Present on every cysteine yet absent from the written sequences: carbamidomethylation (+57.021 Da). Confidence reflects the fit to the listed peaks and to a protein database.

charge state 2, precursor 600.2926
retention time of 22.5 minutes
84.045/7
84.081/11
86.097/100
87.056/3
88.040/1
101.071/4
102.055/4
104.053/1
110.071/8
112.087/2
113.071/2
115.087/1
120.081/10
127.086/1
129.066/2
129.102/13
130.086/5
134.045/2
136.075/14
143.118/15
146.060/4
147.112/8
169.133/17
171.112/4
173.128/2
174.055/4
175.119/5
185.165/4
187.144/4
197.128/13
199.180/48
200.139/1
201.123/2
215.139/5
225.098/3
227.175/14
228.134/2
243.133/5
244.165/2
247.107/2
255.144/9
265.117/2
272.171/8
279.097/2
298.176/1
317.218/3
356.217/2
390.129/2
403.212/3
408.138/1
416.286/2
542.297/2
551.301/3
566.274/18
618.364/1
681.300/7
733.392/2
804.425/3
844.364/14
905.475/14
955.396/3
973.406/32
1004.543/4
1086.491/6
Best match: IIEYDYMPR
Posterior probability: 99%
Mods: none
Calculated monoisotopic mass: 1198.5692 Da
Matched intensity: 63%
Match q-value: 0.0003
Source protein: LL-diaminopimelate aminotransferase (dapL, A3DK17)
Residues: 85-93
Measured neutral mass: 1198.571 Da
Annotated peaks:
84.045/7 [E-H2O immonium]
84.081/11 [?]
86.097/100 [L/I immonium]
87.056/3 [?]
88.040/1 [D immonium]
101.071/4 [?]
102.055/4 [E immonium]
104.053/1 [M immonium]
110.071/8 [?]
112.087/2 [R-NH3 immonium]
113.071/2 [?]
115.087/1 [?]
120.081/10 [?]
127.086/1 [?]
129.066/2 [?]
129.102/13 [?]
130.086/5 [?]
134.045/2 [?]
136.075/14 [Y immonium]
143.118/15 [?]
146.060/4 [?]
147.112/8 [?]
169.133/17 [?]
171.112/4 [?]
173.128/2 [?]
174.055/4 [?]
175.119/5 [y1]
185.165/4 [?]
187.144/4 [?]
197.128/13 [?]
199.180/48 [a2]
200.139/1 [?]
201.123/2 [?]
215.139/5 [int IE-CO]
225.098/3 [?]
227.175/14 [b2]
228.134/2 [?]
243.133/5 [int IE]
244.165/2 [?]
247.107/2 [?]
255.144/9 [y2-NH3]
265.117/2 [?]
272.171/8 [y2]
279.097/2 [int YD]
298.176/1 [?]
317.218/3 [?]
356.217/2 [b3]
390.129/2 [int EYD-H2O]
403.212/3 [y3]
408.138/1 [int EYD]
416.286/2 [?]
542.297/2 [?]
551.301/3 [?]
566.274/18 [y4]
618.364/1 [?]
681.300/7 [y5]
733.392/2 [?]
804.425/3 [?]
844.364/14 [y6]
905.475/14 [?]
955.396/3 [y7-H2O]
973.406/32 [y7]
1004.543/4 [?]
1086.491/6 [y8]

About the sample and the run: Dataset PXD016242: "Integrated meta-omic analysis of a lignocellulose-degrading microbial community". Peptides were produced with trypsin as the protease. Instrument = Q Exactive; fragmentation = HCD.